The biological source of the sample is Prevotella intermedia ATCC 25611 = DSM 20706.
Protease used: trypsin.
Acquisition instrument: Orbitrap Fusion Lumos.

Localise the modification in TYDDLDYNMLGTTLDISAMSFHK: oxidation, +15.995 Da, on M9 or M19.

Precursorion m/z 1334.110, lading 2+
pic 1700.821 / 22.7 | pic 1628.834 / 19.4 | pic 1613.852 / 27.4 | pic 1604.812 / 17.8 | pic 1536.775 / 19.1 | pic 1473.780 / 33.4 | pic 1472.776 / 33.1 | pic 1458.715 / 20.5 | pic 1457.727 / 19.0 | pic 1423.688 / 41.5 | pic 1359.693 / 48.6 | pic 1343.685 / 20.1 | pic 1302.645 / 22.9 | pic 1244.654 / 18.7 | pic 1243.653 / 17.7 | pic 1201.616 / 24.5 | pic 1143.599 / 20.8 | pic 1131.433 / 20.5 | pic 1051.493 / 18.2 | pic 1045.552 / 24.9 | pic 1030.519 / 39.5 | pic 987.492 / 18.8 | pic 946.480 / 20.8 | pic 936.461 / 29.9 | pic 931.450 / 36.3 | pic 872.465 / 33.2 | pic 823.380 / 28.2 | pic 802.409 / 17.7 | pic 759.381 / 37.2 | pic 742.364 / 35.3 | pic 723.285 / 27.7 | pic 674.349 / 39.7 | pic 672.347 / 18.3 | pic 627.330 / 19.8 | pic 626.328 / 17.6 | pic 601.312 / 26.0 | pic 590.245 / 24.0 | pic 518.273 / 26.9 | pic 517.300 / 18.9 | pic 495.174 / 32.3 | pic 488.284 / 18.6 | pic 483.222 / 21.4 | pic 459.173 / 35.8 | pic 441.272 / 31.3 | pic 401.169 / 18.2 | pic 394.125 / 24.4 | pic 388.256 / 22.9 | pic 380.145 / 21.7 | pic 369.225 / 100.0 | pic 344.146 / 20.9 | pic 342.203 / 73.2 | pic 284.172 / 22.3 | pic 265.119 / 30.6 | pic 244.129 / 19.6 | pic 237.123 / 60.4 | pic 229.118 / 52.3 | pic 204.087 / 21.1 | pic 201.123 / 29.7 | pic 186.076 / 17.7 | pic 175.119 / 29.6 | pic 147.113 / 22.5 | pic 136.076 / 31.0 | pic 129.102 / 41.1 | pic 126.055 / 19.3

Site: M19. Peptide: TYDDLDYNMLGTTLDISAM(ox)SFHK. Placement on M19 fits y7 at 823.380, y8 at 936.461 and y13 at 1423.688; placement on M9 does not.

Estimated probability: 0.90
Fragment ions: int(LDI) 342.203, a2 237.123, y13-CH4SO 1359.693, y13 1423.688, y1-H2O 129.102, y7-CH4SO 759.381, int(DDLD) 459.173, y14-CH4SO M+1 1473.780, y8-CH4SO 872.465, y14-CH4SO 1472.776, b4 495.174, immonium Y 136.076, b2 265.119, y8 936.461, y7 823.380, b6 723.285, y4 518.273, y5-CH4SO 601.312, y11-CH4SO 1201.616, int(YDD) 394.125, b5-H2O 590.245, y1 147.113, y2 284.172, b3 380.145, int(DDL) 344.146, b9 1131.433, y14 1536.775, y9-CH4SO 987.492, y6-CH4SO 672.347, y9 1051.493